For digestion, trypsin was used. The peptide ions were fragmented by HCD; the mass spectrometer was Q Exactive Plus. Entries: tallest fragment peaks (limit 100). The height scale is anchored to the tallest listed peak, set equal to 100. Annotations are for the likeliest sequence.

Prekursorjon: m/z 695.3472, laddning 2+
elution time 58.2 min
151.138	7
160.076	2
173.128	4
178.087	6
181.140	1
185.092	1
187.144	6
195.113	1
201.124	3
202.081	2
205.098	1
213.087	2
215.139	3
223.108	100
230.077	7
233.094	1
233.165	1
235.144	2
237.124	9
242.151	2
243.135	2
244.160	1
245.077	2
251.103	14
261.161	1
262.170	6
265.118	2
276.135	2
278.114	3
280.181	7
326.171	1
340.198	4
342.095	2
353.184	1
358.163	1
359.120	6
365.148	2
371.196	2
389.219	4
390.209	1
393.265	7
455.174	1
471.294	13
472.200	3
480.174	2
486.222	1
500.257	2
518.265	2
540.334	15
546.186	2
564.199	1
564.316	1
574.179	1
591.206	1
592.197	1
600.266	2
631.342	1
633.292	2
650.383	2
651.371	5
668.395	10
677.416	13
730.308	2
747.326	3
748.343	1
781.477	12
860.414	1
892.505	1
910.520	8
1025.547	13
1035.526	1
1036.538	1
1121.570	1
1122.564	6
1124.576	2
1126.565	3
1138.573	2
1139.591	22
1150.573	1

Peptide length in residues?
A total of 11 residues.

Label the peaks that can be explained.
151.14 y1 +K[+4.0251]
280.18 y2 +E
393.27 y3 +L
540.33 y4 +F
668.40 y5 +Q
781.48 y6 +L
910.52 y7 +E
1025.55 y8 +D
1139.59 y9 +N
251.10 b2 +SY
365.15 b3 +N
480.17 b4 +D
262.17 y2-H2O
650.38 y5-H2O
651.37 y5-NH3
892.51 y7-H2O
1121.57 y9-H2O
1122.56 y9-NH3
233.09 b2-H2O
591.21 b5-H2O
223.11 a2
202.08 internal ND-CO
215.14 internal EL-CO
230.08 internal ND
233.17 internal FL-CO
242.15 internal LQ
243.14 internal EL
245.08 internal DE
261.16 internal FL
276.14 internal QF
278.11 internal YN
353.18 internal ELQ-H2O
358.16 internal DEL
359.12 internal NDE
371.20 internal ELQ
389.22 internal LQF
486.22 internal DELQ
518.27 internal ELQF

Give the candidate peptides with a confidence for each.
SYNDELQFLEK[+4.0251] (99%)

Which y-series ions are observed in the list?
y1, y2, y3, y4, y5, y6, y7, y8 and y9.

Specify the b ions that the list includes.
b2, b3 and b4.